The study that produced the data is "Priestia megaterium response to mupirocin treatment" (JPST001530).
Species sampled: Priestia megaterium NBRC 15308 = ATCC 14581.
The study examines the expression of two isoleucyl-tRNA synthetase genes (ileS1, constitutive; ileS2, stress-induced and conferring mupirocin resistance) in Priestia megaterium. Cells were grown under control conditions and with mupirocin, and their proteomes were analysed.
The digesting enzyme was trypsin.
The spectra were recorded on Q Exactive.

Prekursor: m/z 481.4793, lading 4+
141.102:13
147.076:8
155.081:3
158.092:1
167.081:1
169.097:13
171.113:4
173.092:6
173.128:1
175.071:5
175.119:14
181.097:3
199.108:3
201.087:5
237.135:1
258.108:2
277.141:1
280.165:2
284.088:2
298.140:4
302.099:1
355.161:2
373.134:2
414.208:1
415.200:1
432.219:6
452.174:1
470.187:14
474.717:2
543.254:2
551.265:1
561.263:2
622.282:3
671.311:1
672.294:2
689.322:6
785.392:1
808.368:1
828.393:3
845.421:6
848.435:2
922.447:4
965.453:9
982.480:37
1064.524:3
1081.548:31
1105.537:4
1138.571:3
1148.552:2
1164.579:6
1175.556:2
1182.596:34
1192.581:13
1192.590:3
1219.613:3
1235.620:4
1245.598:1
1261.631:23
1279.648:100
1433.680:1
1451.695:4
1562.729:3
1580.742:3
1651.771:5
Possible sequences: {"SSPAEGDPTVHRQEQER": "very high, 99%"}
Elemental formula: C77H123N27O31; Calculated mass: 1921.8878 Da; Precursor error: +0.1 ppm; Intensity explained: 87%; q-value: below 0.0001; Species: Priestia megaterium; Neutral mass: 1921.888 Da
Assigned peaks:
141.102	int. PA-CO
147.076	a2
158.092	y1-NH3
169.097	int. PA
171.113	int. PT-CO
173.092	int. AE-CO
175.071	b2
175.119	y1
181.097	int. PT-H2O
199.108	int. PT
201.087	int. AE
237.135	int. VH
258.108	int. QE
284.088	int. EGD-H2O
298.140	int. PAE
302.099	int. EGD
355.161	int. PAEG
373.134	int. AEGD
414.208	y3-H2O
432.219	y3
470.187	int. PAEGD
543.254	y4-H2O
551.265	y14^3
561.263	y4
671.311	y5-H2O
672.294	y5-NH3
689.322	y5
828.393	y6-NH3
845.421	y6
965.453	y7-NH3
982.480	y7
1064.524	y8-NH3
1081.548	y8
1164.579	y9-H2O
1182.596	y9
1261.631	y10-H2O
1279.648	y10
1433.680	y12-H2O
1451.695	y12
1562.729	y13-H2O
1580.742	y13
1651.771	y14